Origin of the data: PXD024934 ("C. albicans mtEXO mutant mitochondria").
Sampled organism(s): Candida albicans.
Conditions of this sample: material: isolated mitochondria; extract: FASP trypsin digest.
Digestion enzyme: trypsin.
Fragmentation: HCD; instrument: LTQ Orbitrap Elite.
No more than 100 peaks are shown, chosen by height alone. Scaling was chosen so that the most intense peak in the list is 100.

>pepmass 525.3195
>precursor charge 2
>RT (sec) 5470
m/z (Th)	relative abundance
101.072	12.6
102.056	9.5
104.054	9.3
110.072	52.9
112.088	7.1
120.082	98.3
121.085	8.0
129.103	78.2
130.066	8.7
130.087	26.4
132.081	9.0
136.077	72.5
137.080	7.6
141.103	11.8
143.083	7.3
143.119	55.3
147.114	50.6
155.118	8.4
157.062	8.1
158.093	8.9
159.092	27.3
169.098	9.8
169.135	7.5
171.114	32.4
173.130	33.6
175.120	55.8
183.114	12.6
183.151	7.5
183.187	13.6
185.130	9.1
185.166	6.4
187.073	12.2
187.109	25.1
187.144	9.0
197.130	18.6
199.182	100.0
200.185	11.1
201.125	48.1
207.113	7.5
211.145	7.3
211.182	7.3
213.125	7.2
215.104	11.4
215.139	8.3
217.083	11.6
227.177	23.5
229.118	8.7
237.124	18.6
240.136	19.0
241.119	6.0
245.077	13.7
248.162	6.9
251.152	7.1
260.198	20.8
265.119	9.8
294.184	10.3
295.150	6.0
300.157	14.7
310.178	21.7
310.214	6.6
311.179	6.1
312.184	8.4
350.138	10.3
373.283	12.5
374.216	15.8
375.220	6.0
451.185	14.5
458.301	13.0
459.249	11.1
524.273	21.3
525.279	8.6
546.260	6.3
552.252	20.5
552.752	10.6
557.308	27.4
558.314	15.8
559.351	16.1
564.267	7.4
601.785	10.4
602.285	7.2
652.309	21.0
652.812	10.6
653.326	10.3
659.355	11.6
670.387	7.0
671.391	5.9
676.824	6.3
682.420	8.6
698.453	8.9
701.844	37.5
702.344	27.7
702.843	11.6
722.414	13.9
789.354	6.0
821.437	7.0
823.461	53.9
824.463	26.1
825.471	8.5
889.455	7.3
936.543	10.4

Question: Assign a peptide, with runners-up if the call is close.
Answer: IITYGELLK, probability 99%

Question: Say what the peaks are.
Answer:
- 102.056: Imm-E
- 129.103: y1-H2O
- 130.087: y1-NH3
- 136.077: Imm-Y
- 137.080: Imm-Y 13C
- 147.114: y1
- 199.182: a2
- 200.185: a2 13C
- 227.177: b2
- 260.198: y2
- 300.157: int GEL
- 310.214: b3-H2O
- 350.138: int YGE
- 373.283: y3
- 451.185: int TYGE
- 559.351: y5
- 722.414: y6
- 823.461: y7
- 824.463: y7 13C
- 825.471: y7 13C2
- 936.543: y8

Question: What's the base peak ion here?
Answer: Identity of m/z 199.182: a2 - the first 2 residues (II), charge 1+, minus CO.

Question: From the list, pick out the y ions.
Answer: y1, y2, y3, y5, y6, y7 and y8.

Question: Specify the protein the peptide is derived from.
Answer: Acetyl-coenzyme A synthetase 1 (ACS1, O94049), residues 128 to 136; it is shared, with other genes numbering 1.